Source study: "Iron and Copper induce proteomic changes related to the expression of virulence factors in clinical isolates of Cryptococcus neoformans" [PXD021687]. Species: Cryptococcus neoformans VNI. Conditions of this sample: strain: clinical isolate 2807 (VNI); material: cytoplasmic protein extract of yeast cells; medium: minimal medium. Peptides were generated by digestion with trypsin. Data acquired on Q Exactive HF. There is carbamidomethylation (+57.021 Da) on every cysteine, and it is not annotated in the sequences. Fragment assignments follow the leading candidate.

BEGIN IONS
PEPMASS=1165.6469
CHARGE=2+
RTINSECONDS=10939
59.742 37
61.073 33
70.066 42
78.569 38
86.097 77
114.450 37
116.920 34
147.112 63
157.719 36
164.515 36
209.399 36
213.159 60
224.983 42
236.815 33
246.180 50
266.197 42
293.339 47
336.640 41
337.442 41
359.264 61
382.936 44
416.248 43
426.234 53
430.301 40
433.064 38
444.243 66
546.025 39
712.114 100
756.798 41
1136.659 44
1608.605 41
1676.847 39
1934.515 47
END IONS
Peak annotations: 86.097 -> L/I immonium, 444.243 -> b5, 147.112 -> y1, 359.264 -> y3, 213.159 -> b2, 426.234 -> b5-H2O, 246.180 -> y2, 416.248 -> a5, 70.066 -> P immonium, 430.301 -> y4
Call: VLSGSPGYINLLDALNSWALVK, probability 90%
Modified residues: none
Chemical formula: C108H172N26O31
Share of listed intensity explained: 37%
Bond coverage: 6 of 21
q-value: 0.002
Protein: Bifunctional purine biosynthesis protein ADE16 (ADE16, J9VJP1)
Protein positions: 242-263
Species: Cryptococcus neoformans
Measured neutral mass: 2329.279 Da
Order taken from the database: V1-L2, S3-S5, P6-W18